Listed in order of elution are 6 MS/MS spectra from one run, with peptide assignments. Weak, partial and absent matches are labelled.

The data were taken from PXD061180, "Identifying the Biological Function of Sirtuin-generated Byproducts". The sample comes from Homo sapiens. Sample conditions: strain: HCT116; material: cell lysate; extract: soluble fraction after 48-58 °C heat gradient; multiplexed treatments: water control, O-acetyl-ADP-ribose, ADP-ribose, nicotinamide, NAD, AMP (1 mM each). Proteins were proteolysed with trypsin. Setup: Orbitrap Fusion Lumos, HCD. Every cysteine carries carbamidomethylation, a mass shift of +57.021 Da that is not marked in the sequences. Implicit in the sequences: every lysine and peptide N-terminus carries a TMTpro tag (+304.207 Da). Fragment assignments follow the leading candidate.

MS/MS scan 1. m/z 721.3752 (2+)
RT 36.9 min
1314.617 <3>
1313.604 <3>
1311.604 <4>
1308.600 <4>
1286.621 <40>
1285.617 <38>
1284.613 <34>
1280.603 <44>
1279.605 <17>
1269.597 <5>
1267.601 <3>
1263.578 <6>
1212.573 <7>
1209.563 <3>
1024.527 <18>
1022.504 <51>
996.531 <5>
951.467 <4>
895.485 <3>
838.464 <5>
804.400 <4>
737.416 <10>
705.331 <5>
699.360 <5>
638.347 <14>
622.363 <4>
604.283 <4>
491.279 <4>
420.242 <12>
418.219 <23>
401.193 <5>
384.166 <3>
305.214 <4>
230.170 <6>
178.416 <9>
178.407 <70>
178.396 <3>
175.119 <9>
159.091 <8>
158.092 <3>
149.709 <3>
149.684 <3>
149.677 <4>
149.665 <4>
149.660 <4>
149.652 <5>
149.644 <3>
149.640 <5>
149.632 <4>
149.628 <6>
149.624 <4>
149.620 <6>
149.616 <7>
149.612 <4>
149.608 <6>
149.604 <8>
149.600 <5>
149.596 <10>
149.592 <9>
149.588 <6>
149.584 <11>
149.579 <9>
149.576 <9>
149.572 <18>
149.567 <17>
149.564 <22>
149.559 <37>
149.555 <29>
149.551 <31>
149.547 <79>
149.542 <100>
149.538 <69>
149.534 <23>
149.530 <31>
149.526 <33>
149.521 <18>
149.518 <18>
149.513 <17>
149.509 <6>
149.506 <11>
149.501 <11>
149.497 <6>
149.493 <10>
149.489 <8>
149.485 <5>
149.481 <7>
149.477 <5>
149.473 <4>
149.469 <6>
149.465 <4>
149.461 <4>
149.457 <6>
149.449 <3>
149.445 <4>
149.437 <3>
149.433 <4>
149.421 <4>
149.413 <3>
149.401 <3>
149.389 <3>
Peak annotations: [(1022.504, "y9"), (418.219, "y3"), (1024.527, "b7"), (638.347, "b3"), (420.242, "b1"), (737.416, "b4"), (175.119, "y1"), (159.091, "imm. W"), (705.331, "y6"), (838.464, "b5"), (401.193, "y3-NH3"), (996.531, "a7"), (604.283, "y5"), (491.279, "b2"), (951.467, "y8"), (305.214, "whole tag"), (804.400, "y7"), (895.485, "b6"), (158.092, "y1-NH3")]
Match: DAFVTGEWGR
Probability: 0.90
Modified residues: only the fixed ones; Calculated monoisotopic mass: 1440.7322 Da; Error: +2.5 ppm; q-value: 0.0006; Protein: Peroxiredoxin-5, mitochondrial (PRDX5, P30044)

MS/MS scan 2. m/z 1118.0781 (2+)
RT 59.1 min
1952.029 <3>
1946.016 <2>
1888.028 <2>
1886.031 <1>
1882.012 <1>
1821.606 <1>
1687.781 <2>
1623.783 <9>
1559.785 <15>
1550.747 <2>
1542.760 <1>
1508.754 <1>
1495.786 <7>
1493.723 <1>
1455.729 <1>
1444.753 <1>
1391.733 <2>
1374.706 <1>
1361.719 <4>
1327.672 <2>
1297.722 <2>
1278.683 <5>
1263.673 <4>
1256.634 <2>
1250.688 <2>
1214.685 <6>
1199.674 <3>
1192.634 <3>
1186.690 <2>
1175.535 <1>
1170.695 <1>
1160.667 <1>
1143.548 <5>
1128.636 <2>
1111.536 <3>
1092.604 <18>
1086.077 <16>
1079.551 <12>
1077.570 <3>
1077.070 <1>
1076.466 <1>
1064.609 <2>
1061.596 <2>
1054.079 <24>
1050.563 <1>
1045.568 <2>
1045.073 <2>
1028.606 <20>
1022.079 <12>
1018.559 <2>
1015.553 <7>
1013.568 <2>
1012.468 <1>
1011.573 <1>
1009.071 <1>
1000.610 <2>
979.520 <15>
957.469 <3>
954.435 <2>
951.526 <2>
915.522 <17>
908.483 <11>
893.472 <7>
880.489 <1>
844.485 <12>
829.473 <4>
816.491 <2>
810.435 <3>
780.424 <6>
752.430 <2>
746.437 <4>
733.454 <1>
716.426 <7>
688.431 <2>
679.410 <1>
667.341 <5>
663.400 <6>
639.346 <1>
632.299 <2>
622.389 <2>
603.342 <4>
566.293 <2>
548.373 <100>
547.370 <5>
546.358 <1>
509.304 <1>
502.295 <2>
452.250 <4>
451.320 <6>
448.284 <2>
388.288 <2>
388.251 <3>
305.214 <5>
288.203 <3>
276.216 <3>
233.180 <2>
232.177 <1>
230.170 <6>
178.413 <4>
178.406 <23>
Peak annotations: [(548.373, "y2"), (1028.606, "b7-CH4SO"), (1092.604, "b7"), (915.522, "b6-CH4SO"), (1086.077, "parent-CH4SO^2+"), (979.520, "b6"), (844.485, "b5-CH4SO"), (908.483, "b5"), (1623.783, "b11-CH4SO"), (716.426, "b4-CH4SO"), (780.424, "b4"), (451.320, "y1"), (1214.685, "b8-CH4SO"), (663.400, "y3"), (305.214, "whole tag"), (1278.683, "b8"), (667.341, "b3"), (1143.548, "y6"), (603.342, "b3-CH4SO"), (452.250, "b1"), (957.469, "y5"), (1250.688, "a8"), (566.293, "b2"), (1064.609, "a7"), (752.430, "a4"), (502.295, "b2-CH4SO"), (1687.781, "b11"), (1327.672, "y8"), (1256.634, "y7"), (951.526, "a6"), (880.489, "a5"), (639.346, "a3"), (1455.729, "y9"), (1508.754, "b10-CH4SO")]
Match: M(ox)NTLQAIWMM(diox)DPK
Probability: 0.55
Runners-up: M(ox)NTLQAIWM(diox)MDPK (confidence 0.35)
Same sequence; the site is what is uncertain.
Protein: Heat shock protein 75 kDa, mitochondrial (TRAP1, Q12931)

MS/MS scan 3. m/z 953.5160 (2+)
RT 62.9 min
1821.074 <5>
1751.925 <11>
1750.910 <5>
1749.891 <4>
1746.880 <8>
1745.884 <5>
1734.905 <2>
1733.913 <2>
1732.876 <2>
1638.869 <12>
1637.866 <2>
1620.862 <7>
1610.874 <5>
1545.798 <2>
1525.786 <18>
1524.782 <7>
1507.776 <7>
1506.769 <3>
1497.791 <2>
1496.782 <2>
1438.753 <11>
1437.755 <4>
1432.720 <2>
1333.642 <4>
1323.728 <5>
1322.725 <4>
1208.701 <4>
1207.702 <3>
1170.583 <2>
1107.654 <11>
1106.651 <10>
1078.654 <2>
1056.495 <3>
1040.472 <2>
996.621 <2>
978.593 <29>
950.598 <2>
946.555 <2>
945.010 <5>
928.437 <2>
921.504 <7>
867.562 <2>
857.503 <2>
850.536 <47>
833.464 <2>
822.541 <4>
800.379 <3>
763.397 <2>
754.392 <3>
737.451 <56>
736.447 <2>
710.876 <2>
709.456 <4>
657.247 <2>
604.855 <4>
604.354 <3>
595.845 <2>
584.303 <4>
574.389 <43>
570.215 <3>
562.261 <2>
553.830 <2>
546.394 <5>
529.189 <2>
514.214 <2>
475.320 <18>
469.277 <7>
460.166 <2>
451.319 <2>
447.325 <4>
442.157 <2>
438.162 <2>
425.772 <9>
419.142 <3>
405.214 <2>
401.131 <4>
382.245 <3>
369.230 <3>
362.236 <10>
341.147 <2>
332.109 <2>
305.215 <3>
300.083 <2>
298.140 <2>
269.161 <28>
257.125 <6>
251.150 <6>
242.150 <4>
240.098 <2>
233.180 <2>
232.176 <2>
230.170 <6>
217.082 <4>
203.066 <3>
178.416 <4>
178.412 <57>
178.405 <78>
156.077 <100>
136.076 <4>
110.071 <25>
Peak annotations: [(156.077, "y1"), (737.451, "b4"), (850.536, "b5"), (574.389, "b3"), (978.593, "b6"), (269.161, "y2"), (110.071, "imm. H"), (475.320, "b2"), (1107.654, "b7 isotope"), (362.236, "b1"), (1106.651, "b7"), (469.277, "y4"), (1524.782, "b11"), (251.150, "y2-H2O"), (257.125, "internal QQ"), (1323.728, "b9 isotope"), (945.010, "parent-NH3^2+"), (546.394, "a3"), (1322.725, "b9"), (709.456, "a4"), (1208.701, "b8 isotope"), (136.076, "imm. Y"), (447.325, "a2"), (584.303, "y5"), (1437.755, "b10"), (822.541, "a5"), (242.150, "internal IQ"), (217.082, "internal TD"), (1506.769, "b11-H2O"), (1207.702, "b8"), (305.215, "whole tag"), (203.066, "internal DS"), (382.245, "y3"), (800.379, "y7"), (1056.495, "y9"), (419.142, "internal TDDS"), (1497.791, "a11 isotope"), (332.109, "internal TDD"), (405.214, "internal YIQ"), (1734.905, "b13-NH3 isotope"), (1078.654, "a7"), (950.598, "a6"), (1637.866, "b12"), (460.166, "internal QTDD"), (1733.913, "b13-NH3"), (928.437, "y8"), (1496.782, "a11")]
Match: GLVYIQQTDDSLIH
Probability: 0.99
Modified residues: only the fixed ones; Calculated monoisotopic mass: 1905.0168 Da; Error: +0.3 ppm; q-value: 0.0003; Protein: Proteasomal ubiquitin receptor ADRM1 (ADRM1, Q16186)

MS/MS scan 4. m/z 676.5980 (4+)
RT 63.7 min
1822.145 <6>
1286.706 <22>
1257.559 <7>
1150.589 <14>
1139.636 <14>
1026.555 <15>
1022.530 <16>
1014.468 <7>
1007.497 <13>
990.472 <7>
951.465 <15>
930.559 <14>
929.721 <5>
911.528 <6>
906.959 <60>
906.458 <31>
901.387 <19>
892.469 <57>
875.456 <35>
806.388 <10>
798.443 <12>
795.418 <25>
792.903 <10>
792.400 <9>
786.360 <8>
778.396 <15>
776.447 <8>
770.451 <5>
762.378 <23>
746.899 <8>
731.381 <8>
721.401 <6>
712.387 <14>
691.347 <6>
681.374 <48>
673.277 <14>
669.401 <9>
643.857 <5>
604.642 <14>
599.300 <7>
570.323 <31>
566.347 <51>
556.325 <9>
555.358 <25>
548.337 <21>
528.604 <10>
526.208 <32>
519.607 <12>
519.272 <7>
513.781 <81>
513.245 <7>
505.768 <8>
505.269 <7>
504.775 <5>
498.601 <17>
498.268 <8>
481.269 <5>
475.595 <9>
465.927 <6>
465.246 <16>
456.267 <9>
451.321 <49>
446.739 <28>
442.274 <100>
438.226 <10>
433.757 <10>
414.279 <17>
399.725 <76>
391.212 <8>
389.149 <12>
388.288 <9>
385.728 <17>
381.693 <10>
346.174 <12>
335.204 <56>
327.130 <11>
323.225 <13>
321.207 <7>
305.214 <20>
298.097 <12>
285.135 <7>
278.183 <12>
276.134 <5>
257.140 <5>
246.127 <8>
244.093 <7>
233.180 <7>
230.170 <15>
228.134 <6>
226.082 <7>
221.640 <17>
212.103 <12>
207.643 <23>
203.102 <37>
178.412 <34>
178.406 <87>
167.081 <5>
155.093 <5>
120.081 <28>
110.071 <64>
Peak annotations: [(442.274, "b1"), (513.781, "b6^2+"), (399.725, "b4^2+"), (110.071, "imm. H"), (906.959, "b12^2+ isotope"), (892.469, "y5"), (335.204, "b3^2+"), (566.347, "y2"), (451.321, "y1"), (681.374, "y3"), (526.208, "internal HCID"), (906.458, "b12^2+"), (570.323, "b7^2+"), (446.739, "y5^2+"), (120.081, "imm. F"), (555.358, "b2"), (795.418, "y4"), (1286.706, "b8"), (548.337, "y2-H2O"), (305.214, "whole tag"), (221.640, "b1^2+"), (414.279, "a1"), (1026.555, "b6"), (778.396, "y4-NH3"), (712.387, "b9^2+"), (1139.636, "b7"), (604.642, "b12^3+"), (1007.497, "y6"), (298.097, "internal HC"), (798.443, "b4"), (278.183, "b2^2+"), (389.149, "internal CID"), (212.103, "internal PN"), (327.130, "internal DPN"), (438.226, "y5-NH3^2+"), (792.903, "b10^2+ isotope"), (528.604, "b10^3+"), (669.401, "b3"), (792.400, "b10^2+"), (456.267, "b5^2+"), (505.768, "b6-NH3^2+ isotope"), (391.212, "b4-NH3^2+"), (244.093, "internal NE"), (990.472, "y6-NH3"), (505.269, "b6-NH3^2+"), (513.245, "internal DLFH"), (285.135, "internal FH"), (226.082, "internal NE-H2O"), (911.528, "b5"), (228.134, "internal LN"), (643.857, "b8^2+"), (504.775, "b6-H2O^2+"), (257.140, "internal FH-CO"), (770.451, "a4")]
Match: HLNEIDLFHCIDPNDS(fo)K
Probability: 0.90
Modified residues: formylation on S16; Calculated monoisotopic mass: 2702.3619 Da; Error: +0.4 ppm; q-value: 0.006; Protein: Prostaglandin E synthase 3 (PTGES3, Q15185)

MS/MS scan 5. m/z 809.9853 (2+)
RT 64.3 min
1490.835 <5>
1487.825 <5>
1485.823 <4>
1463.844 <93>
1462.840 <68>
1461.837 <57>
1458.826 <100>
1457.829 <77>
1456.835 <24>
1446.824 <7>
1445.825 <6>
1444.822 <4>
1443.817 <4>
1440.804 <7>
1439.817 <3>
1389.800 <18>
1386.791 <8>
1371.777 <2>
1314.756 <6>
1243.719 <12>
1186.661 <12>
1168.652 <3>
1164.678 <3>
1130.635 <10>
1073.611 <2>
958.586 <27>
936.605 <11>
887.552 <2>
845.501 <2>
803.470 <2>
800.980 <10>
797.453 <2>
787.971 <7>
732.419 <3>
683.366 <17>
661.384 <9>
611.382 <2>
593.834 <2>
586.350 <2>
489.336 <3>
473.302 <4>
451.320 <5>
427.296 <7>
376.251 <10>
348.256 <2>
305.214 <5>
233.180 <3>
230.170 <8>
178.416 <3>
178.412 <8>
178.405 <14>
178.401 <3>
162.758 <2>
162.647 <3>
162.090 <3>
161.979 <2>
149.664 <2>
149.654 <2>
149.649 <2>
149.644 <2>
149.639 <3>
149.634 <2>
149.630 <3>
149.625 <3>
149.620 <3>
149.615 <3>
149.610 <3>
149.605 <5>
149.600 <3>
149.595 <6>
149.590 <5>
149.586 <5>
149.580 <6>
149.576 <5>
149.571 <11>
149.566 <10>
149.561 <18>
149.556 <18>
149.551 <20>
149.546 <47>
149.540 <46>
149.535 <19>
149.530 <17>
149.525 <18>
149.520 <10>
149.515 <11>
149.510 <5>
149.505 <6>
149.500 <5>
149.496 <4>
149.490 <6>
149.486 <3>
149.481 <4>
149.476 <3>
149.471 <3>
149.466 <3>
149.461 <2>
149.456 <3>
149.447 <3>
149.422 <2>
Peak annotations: none made
Match: no confident match

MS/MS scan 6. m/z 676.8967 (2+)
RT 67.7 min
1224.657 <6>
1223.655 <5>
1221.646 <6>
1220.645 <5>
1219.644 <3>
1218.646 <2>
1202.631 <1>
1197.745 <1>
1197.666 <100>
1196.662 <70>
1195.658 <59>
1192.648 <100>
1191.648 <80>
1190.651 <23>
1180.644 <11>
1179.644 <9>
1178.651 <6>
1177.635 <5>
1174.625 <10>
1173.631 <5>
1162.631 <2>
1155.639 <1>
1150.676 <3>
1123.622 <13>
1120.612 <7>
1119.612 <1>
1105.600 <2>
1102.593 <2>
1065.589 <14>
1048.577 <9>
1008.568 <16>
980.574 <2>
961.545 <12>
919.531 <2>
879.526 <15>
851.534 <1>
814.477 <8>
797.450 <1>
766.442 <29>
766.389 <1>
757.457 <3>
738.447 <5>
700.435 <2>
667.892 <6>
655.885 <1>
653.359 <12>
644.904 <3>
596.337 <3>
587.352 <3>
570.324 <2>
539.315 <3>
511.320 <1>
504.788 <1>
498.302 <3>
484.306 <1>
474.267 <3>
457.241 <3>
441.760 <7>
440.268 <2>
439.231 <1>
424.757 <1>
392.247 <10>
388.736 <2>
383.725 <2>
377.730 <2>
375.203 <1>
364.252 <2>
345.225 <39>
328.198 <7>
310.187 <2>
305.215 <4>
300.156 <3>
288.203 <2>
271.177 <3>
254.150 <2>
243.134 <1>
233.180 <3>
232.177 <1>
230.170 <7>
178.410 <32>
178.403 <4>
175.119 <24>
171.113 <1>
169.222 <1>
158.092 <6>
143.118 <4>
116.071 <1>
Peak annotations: [(345.225, "y3"), (766.442, "b5"), (175.119, "y1"), (1008.568, "b7"), (879.526, "b6"), (1065.589, "b8"), (653.359, "b4"), (961.545, "y9"), (392.247, "b1"), (814.477, "y8"), (328.198, "y3-NH3"), (667.892, "parent-H2O^2+"), (158.092, "y1-NH3"), (738.447, "a5"), (305.215, "whole tag"), (271.177, "y2-NH3"), (300.156, "internal LEG"), (457.241, "y4-NH3"), (539.315, "b2"), (757.457, "y7"), (474.267, "y4"), (596.337, "b3"), (587.352, "y5"), (980.574, "a7"), (570.324, "y5-NH3"), (700.435, "y6"), (364.252, "a1"), (288.203, "y2"), (851.534, "a6"), (511.320, "a2"), (375.203, "internal FGGL"), (797.450, "y8-NH3")]
Match: SFGGLLEGIR
Probability: 0.99
Modified residues: only the fixed ones; Calculated monoisotopic mass: 1351.7784 Da; Error: +0.3 ppm; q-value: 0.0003; Protein: TSC22 domain family protein 4 (TSC22D4, Q9Y3Q8)